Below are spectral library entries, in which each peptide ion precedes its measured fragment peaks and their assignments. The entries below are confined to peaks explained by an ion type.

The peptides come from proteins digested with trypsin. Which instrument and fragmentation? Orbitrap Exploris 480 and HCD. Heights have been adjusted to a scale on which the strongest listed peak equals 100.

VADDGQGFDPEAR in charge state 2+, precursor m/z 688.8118
  [143.119, 26] "a2"
  [171.114, 27] "b2"
  [175.121, 7] "y1"
  [246.158, 15] "y2"
  [286.143, 6] "b3"
  [401.170, 7] "b4"
  [472.253, 100] "y4"
  [586.252, 6] "b6"
  [587.281, 27] "y5"
  [734.340, 26] "y6"
  [791.372, 81] "y7"
  [919.418, 14] "y8"
  [959.428, 7] "y9-NH3"
  [976.458, 33] "y9"
  [1091.469, 14] "y10"
  [1188.479, 6] "y11-H2O"
  [1206.515, 30] "y11"
Estimated probability: 99%

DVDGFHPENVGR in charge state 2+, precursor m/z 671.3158
  [110.072, 99] "imm. H"
  [175.120, 31] "y1"
  [187.109, 80] "a2"
  [215.104, 23] "b2"
  [387.153, 33] "b4"
  [404.709, 87] "y7++"
  [506.755, 100] "y9++"
  [564.270, 67] "y10++"
  [613.809, 25] "y11++"
  [808.412, 99] "y7"
  [1127.533, 37] "y10"
Estimated probability: 99%

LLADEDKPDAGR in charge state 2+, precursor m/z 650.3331
  [175.120, 7] "y1"
  [187.073, 5] "internal AD"
  [199.182, 77] "a2"
  [227.177, 56] "b2"
  [244.132, 4] "internal DK"
  [245.079, 4] "internal DE"
  [298.214, 9] "b3"
  [300.157, 7] "internal LAD"
  [303.179, 46] "y3"
  [316.118, 4] "internal ADE"
  [322.181, 4] "y6++"
  [379.697, 5] "y7++"
  [413.242, 8] "b4"
  [429.199, 7] "internal LADE"
  [431.143, 8] "internal ADED"
  [435.214, 10] "y8-H2O++"
  [444.216, 7] "y8++"
  [501.730, 26] "y9++"
  [515.260, 91] "y5"
  [528.250, 5] "y10-H2O++"
  [537.250, 97] "y10++"
  [593.792, 58] "y11++"
  [643.356, 47] "y6"
  [657.314, 6] "b6"
  [758.382, 31] "y7"
  [887.428, 26] "y8"
  [997.483, 10] "b9"
  [1002.455, 41] "y9"
  [1055.484, 7] "y10-H2O"
  [1073.492, 100] "y10"
Estimated probability: 99%